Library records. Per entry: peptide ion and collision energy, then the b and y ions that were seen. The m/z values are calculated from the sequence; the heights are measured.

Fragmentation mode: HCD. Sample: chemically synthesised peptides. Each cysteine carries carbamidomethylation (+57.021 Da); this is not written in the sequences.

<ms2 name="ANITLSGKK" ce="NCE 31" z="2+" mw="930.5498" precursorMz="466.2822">
<mz>147.113 186.087 275.208 299.171 317.200 332.229 373.742 400.219 419.261 430.764 513.303 532.345 633.393 657.357 746.477 860.520</mz>
<y>0.13 0.93 0.04 0.09 0.01 0.09 0.08 0.07 0.26 0.10 0.01 0.40 1.00 0.03 0.49 0.04</y>
<ann>"y(1)" "b(2)" "y(2)" "b(3)" "y(6)^2" "y(3)" "y(7)^2" "b(4)" "y(4)" "y(8)^2" "b(5)" "y(5)" "y(6)" "b(7)" "y(7)" "y(8)"</ann>
</ms2>

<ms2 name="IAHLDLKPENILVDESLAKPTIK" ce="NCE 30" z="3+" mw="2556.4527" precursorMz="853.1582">
<mz>147.113 185.128 260.197 322.187 435.271 458.297 550.298 551.311 566.311 586.392 600.845 622.854 657.429 663.382 679.396 728.930 770.513 786.443 791.477 850.965 857.545 883.999 894.481 986.588 1004.588 1017.573 1062.102 1101.615 1118.644 1131.616 1200.683 1313.767</mz>
<y>0.21 0.14 0.11 1.00 0.40 1.00 0.41 0.39 0.26 0.38 0.21 0.81 0.43 0.50 0.72 0.37 0.30 0.21 0.27 0.15 0.35 0.40 0.15 0.44 0.17 0.19 0.28 0.91 0.25 0.15 0.66 0.36</y>
<ann>"y(1)" "b(2)" "y(2)" "b(3)" "b(4)" "y(4)" "b(5)" "y(10)^2" "b(10)^2" "y(5)" "y(11)^2" "b(11)^2" "y(6)" "b(6)" "b(12)^2" "b(13)^2" "y(7)" "b(14)^2" "b(7)" "b(15)^2" "y(8)" "y(16)^2" "b(16)^2" "y(9)" "y(18)^2" "b(9)" "y(19)^2" "y(10)" "y(20)^2" "b(10)" "y(11)" "y(12)"</ann>
</ms2>

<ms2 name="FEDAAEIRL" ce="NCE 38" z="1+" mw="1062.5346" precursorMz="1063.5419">
<mz>277.118 288.203 392.145 401.287 463.182 534.219 672.404</mz>
<y>0.32 0.69 0.85 0.72 0.24 0.29 1.00</y>
<ann>"b(2)" "y(2)" "b(3)" "y(3)" "b(4)" "b(5)" "y(6)"</ann>
</ms2>

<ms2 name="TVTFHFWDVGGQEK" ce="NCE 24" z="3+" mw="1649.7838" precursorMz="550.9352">
<mz>147.113 201.123 276.155 517.740 518.257 533.254 601.783 617.325 675.317 725.841 732.352 775.375 918.432 1034.473 1065.500</mz>
<y>0.06 0.38 0.03 0.03 0.17 0.11 0.14 0.06 0.08 1.00 0.07 0.07 0.07 0.05 0.04</y>
<ann>"y(1)" "b(2)" "y(2)" "b(8)^2" "y(5)" "y(9)^2" "y(10)^2" "y(6)" "y(11)^2" "y(12)^2" "y(7)" "y(13)^2" "y(8)" "b(8)" "y(9)"</ann>
</ms2>

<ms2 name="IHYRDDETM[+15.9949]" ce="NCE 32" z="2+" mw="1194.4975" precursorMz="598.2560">
<mz>166.053 251.150 267.101 400.688 414.214 465.209 515.733 541.714 685.342 782.299 800.369 929.411 945.362 1030.459 1082.421</mz>
<y>0.62 0.76 0.29 0.11 0.07 0.15 0.07 1.00 0.09 0.14 0.36 0.37 0.81 0.17 0.10</y>
<ann>"y(1)" "b(2)" "y(2)" "b(6)^2" "b(3)" "b(7)^2" "b(8)^2" "y(8)^2" "b(5)" "y(6)" "b(6)" "b(7)" "y(7)" "b(8)" "y(8)"</ann>
</ms2>

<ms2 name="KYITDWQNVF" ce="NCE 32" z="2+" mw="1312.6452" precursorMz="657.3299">
<mz>166.086 265.155 292.166 379.198 404.205 405.250 468.235 506.297 525.256 574.790 621.324 807.404 935.462 1022.494 1049.505 1148.573</mz>
<y>0.76 0.25 0.15 0.02 0.23 0.60 0.10 0.24 0.20 0.11 0.84 0.52 0.76 0.01 1.00 0.12</y>
<ann>"y(1)" "y(2)" "b(2)" "y(3)" "b(6)^2" "b(3)" "b(7)^2" "b(4)" "b(8)^2" "b(9)^2" "b(5)" "b(6)" "b(7)" "y(8)" "b(8)" "b(9)"</ann>
</ms2>

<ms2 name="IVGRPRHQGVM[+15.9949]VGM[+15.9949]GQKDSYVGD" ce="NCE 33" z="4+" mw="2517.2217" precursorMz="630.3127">
<mz>134.045 191.066 213.160 290.135 408.751 416.565 426.282 468.594 472.780 501.291 517.606 536.613 550.825 579.300 621.998 624.343 660.340 673.877 689.351 702.388 743.705 775.906 776.728 783.352 868.446 932.493 968.432 990.007</mz>
<y>0.93 1.00 0.01 0.11 0.03 0.11 0.03 0.04 0.03 0.02 0.03 0.02 0.10 0.02 0.02 0.20 0.25 0.13 0.26 0.21 0.16 0.12 0.02 0.03 0.35 0.03 0.04 0.04</y>
<ann>"y(1)" "y(2)" "b(2)" "y(3)" "b(7)^2" "b(11)^3" "b(4)" "b(13)^3" "b(8)^2" "b(9)^2" "b(14)^3" "b(15)^3" "b(10)^2" "b(16)^3" "b(17)^3" "b(11)^2" "b(18)^3" "b(12)^2" "b(19)^3" "b(13)^2" "b(20)^3" "b(14)^2" "b(21)^3" "y(7)" "b(16)^2" "b(17)^2" "y(9)" "b(18)^2"</ann>
</ms2>

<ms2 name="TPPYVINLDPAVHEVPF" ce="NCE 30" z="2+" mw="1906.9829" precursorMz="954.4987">
<mz>166.086 199.108 263.139 296.160 362.207 459.224 491.250 558.292 628.309 671.376 675.856 709.377 725.390 727.377 773.899 785.419 823.433 855.448 895.467 898.503 903.975 1010.494 1013.530 1123.578 1181.620 1237.621 1280.688 1350.705 1417.747 1449.774 1546.790 1612.837 1645.858 1709.890</mz>
<y>0.01 0.54 1.00 0.17 0.10 0.21 0.01 0.36 0.14 0.16 0.02 0.12 0.01 0.02 0.30 0.05 0.10 0.01 0.17 0.05 0.03 0.03 0.11 0.02 0.03 0.06 0.04 0.11 0.01 0.06 0.03 0.01 0.04 0.06</y>
<ann>"y(1)" "b(2)" "y(2)" "b(3)" "y(3)" "b(4)" "y(4)" "b(5)" "y(5)" "b(6)" "y(12)^2" "b(13)^2" "y(13)^2" "y(6)" "b(14)^2" "b(7)" "b(15)^2" "y(15)^2" "y(8)" "b(8)" "y(16)^2" "y(9)" "b(9)" "y(10)" "b(11)" "y(11)" "b(12)" "y(12)" "b(13)" "y(13)" "b(14)" "y(14)" "b(15)" "y(15)"</ann>
</ms2>

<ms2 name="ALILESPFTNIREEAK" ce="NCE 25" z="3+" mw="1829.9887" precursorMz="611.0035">
<mz>147.113 185.128 218.150 298.213 411.297 540.339 554.293 602.820 646.336 710.857 742.909 767.399 823.941 880.483</mz>
<y>0.05 0.32 0.05 0.29 0.05 0.01 0.02 0.25 0.44 0.79 0.01 1.00 0.59 0.01</y>
<ann>"y(1)" "b(2)" "y(2)" "b(3)" "b(4)" "b(5)" "y(9)^2" "y(10)^2" "y(11)^2" "y(12)^2" "b(13)^2" "y(13)^2" "y(14)^2" "y(15)^2"</ann>
</ms2>

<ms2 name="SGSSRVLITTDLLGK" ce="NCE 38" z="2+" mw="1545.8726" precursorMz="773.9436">
<mz>145.061 147.113 204.134 232.093 317.218 319.125 344.193 400.735 430.302 451.259 475.226 545.329 559.296 574.294 646.377 687.378 747.425 800.462 860.509 901.510 1002.558 1117.585 1230.669 1343.753 1400.774</mz>
<y>0.01 0.17 0.56 0.01 0.22 0.01 0.03 0.03 0.08 0.04 0.07 0.02 0.03 0.04 0.02 0.18 0.03 0.22 0.01 0.05 0.02 1.00 0.20 0.06 0.03</y>
<ann>"b(2)" "y(1)" "y(2)" "b(3)" "y(3)" "b(4)" "b(7)^2" "b(8)^2" "y(4)" "b(9)^2" "b(5)" "y(5)" "b(11)^2" "b(6)" "y(6)" "b(7)" "y(7)" "b(8)" "y(8)" "b(9)" "b(10)" "b(11)" "b(12)" "b(13)" "b(14)"</ann>
</ms2>

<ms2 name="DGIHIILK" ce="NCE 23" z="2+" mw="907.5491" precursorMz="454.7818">
<mz>147.113 173.056 260.197 286.140 312.216 368.758 373.281 397.268 423.199 486.365 536.283 623.424 649.367 736.508 762.451</mz>
<y>0.54 0.03 0.24 0.10 0.24 0.19 0.16 1.00 0.21 0.21 0.19 0.70 0.30 0.03 0.39</y>
<ann>"y(1)" "b(2)" "y(2)" "b(3)" "y(5)^2" "y(6)^2" "y(3)" "y(7)^2" "b(4)" "y(4)" "b(5)" "y(5)" "b(6)" "y(6)" "b(7)"</ann>
</ms2>

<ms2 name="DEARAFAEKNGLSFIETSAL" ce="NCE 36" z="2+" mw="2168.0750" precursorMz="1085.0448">
<mz>132.102 203.139 245.077 290.171 316.114 391.219 472.215 543.252 566.773 595.283 651.826 690.321 695.341 761.358 768.876 825.418 889.939 890.400 940.463 1018.495 1019.497 1027.531 1132.538 1189.560 1302.644 1389.676</mz>
<y>0.06 0.12 0.17 0.06 0.05 0.05 0.29 0.17 0.09 0.15 0.06 0.54 0.10 0.56 0.13 0.07 0.13 1.00 0.05 0.28 0.07 0.04 0.16 0.12 0.13 0.03</y>
<ann>"y(1)" "y(2)" "b(2)" "y(3)" "b(3)" "y(4)" "b(4)" "b(5)" "b(10)^2" "b(11)^2" "b(12)^2" "b(6)" "b(13)^2" "b(7)" "b(14)^2" "b(15)^2" "b(16)^2" "b(8)" "b(17)^2" "b(9)" "b(19)^2" "y(19)^2" "b(10)" "b(11)" "b(12)" "b(13)"</ann>
</ms2>